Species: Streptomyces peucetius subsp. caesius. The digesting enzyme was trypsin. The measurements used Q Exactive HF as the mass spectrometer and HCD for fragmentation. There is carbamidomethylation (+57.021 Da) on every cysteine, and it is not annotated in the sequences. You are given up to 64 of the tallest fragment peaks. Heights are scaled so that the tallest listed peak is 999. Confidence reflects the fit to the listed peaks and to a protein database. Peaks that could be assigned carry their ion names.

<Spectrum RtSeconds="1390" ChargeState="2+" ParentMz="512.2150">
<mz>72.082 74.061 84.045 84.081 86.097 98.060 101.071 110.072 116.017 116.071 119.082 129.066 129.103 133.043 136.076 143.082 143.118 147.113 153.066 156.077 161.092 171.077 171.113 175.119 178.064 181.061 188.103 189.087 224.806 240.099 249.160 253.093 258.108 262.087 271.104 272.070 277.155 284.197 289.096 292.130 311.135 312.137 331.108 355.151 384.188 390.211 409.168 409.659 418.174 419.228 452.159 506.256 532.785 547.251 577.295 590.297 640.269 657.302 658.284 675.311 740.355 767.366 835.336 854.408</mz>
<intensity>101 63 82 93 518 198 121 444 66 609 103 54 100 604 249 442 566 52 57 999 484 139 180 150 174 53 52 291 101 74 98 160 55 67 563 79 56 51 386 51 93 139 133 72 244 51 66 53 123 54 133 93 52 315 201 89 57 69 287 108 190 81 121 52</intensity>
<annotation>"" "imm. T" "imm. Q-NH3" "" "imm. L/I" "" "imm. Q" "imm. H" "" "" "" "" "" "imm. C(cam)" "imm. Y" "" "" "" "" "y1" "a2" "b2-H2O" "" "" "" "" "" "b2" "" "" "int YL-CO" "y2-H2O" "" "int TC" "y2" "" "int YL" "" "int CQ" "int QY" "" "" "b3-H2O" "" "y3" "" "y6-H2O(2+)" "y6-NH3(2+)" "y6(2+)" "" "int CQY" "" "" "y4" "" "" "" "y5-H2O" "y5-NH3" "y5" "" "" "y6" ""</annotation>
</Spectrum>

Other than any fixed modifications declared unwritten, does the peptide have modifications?
No.

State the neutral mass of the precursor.
1022.415 Da, calculated as (m/z − 1.00728) × 2.

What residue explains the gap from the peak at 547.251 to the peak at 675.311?
The distance between the peaks is 128.060, which fits the residue mass of glutamine (Q), 128.059.

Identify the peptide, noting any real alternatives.
* STCQYLDH, 99%
Likely also present: AVIYASGGTGK, charge 2, m/z 512.28; its peaks: y1 147.113, b2 171.113, b3 284.197, y5 419.228, y6 506.256, y7 577.295, y8 740.355